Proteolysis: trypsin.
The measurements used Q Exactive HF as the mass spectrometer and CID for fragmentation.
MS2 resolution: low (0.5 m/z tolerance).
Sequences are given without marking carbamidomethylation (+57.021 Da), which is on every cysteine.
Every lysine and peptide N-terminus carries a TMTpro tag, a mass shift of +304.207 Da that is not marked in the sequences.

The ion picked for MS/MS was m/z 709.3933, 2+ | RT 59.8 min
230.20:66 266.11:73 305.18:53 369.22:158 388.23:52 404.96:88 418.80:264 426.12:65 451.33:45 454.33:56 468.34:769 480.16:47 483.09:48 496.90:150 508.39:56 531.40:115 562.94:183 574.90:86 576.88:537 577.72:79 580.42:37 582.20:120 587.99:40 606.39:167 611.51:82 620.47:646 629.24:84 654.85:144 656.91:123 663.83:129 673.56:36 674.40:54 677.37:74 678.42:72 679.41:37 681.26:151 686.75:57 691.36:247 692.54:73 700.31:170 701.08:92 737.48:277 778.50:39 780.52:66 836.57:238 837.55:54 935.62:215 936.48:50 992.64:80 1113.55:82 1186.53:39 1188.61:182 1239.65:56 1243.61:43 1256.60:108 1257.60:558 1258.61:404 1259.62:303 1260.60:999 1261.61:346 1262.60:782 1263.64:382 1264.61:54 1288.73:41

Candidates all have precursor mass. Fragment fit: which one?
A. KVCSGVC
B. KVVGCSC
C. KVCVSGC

It's B: KVVGCSC.

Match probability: 0.99
Fragment assignments: y(2) +SC = 266.11, y(3) +C = 426.12, y(4) +G = 483.09, y(5) +V = 582.20, y(6) +V = 681.26, b(1) +K = 737.48, b(2) +V = 836.57, b(3) +V = 935.62, b(4) +G = 992.64, b(4)++ = 496.90, b(5)++ +C = 576.88, b(6) +S = 1239.65, b(6)++ = 620.47, p-H2O++ = 700.31, b(2) M+1 = 837.55, b(3) M+1 = 936.48